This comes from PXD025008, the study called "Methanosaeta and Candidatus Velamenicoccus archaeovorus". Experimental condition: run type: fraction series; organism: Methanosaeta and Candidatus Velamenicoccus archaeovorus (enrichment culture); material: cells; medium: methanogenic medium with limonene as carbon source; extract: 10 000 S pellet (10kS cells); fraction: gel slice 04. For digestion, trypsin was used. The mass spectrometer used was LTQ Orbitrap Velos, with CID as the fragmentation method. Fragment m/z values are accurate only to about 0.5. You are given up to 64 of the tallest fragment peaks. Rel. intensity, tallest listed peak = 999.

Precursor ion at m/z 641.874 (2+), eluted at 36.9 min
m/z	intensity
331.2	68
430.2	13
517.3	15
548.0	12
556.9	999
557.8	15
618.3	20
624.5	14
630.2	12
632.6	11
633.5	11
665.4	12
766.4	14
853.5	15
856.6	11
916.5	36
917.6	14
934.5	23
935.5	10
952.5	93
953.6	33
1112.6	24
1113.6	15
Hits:
1. GIPVGQITSVPSK - 0.99
Modified residues: none | Calculated mass: 1281.7293 Da | Intensity explained: 92% | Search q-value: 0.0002 | Measured neutral mass: 1281.733 Da
Assignments: 331.2: y3; 430.2: y4; 517.3: y5; 556.9: y11++; 665.4: b7; 766.4: b8; 853.5: b9; 916.5: y9; 917.6: y9 iso1; 934.5: b10-H2O; 952.5: b10; 953.6: b10 iso1; 1112.6: y11; 1113.6: y11 iso1